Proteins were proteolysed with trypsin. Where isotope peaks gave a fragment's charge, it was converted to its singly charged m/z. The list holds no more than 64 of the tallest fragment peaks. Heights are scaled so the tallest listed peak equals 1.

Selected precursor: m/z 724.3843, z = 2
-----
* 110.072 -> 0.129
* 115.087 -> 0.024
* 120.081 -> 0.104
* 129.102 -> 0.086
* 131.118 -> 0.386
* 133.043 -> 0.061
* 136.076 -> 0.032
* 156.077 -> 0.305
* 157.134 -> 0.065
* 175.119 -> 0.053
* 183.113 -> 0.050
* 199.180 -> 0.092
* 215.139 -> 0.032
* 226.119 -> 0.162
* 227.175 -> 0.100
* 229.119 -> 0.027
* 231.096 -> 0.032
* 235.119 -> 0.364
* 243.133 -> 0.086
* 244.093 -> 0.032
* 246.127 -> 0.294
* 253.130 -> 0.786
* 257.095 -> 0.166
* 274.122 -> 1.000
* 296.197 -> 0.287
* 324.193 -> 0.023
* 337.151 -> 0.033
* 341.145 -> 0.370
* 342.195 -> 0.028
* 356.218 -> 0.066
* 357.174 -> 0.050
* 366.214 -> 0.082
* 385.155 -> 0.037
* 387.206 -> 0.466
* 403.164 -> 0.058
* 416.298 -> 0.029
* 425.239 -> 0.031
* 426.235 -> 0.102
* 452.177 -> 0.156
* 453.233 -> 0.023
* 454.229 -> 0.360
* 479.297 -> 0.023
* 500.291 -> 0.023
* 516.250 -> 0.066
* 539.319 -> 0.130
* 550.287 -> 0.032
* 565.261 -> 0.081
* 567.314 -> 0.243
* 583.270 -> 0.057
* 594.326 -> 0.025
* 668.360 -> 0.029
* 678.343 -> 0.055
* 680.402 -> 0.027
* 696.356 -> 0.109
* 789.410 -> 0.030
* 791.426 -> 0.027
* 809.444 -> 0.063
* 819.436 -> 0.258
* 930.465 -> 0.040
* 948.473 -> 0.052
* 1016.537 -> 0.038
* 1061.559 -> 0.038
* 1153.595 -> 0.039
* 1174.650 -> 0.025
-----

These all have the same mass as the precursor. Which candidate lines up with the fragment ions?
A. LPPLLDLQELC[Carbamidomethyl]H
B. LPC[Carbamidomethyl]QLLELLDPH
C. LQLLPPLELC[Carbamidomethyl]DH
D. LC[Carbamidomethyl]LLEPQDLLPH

Answer: D
How many b and y ions does each candidate match? 1 for A, 3 for B, 1 for C and 12 for D.

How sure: 99%
Ions assigned: 156.077 y1, 253.130 y2, 366.214 y3, 479.297 y4, 594.326 y5, 819.436 y7, 948.473 y8, 1061.559 y9, 1174.650 y10, 274.122 b2, 387.206 b3, 500.291 b4, 235.119 y2-H2O, 930.465 y8-H2O, 246.127 a2, 199.180 int. LL-CO, 215.139 int. LE-CO, 226.119 int. PQ, 227.175 int. LL, 229.119 int. DL, 243.133 int. LE, 244.093 int. QD, 341.145 int. PQD, 356.218 int. LLE, 357.174 int. QDL, 454.229 int. PQDL, 516.250 int. C[Carbamidomethyl]LLE, 567.314 int. PQDLL, 110.072 imm(H), 133.043 imm(C(cam))